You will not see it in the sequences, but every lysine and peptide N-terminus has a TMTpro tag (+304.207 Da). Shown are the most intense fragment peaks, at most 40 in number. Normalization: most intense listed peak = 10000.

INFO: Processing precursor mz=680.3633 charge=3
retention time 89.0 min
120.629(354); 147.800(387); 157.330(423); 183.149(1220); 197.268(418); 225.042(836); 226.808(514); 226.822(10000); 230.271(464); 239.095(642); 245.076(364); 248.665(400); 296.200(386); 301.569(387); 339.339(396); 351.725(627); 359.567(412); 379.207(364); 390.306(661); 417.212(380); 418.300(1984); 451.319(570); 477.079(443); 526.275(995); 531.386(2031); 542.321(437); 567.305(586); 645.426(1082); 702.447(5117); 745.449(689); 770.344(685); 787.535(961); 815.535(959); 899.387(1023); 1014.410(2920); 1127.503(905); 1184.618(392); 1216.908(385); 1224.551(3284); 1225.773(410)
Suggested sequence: LLNGIPIDEEDFFGR
Confidence: 99%
Modified residues: only the fixed ones
Precursor mass error: -0.7 ppm
Matched intensity: 51%
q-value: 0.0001
Precursor neutral mass: 2038.068 Da
Ions assigned:
mz,ion
245.08,internal DE
379.21,y3
390.31,a1
418.30,b1
526.28,y4
531.39,b2
645.43,b3
702.45,b4
770.34,y6
787.54,a5
815.54,b5
899.39,y7
1014.41,y8
1127.50,y9
1224.55,y10

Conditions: The digest was prepared with trypsin. The data come from Orbitrap Fusion Lumos.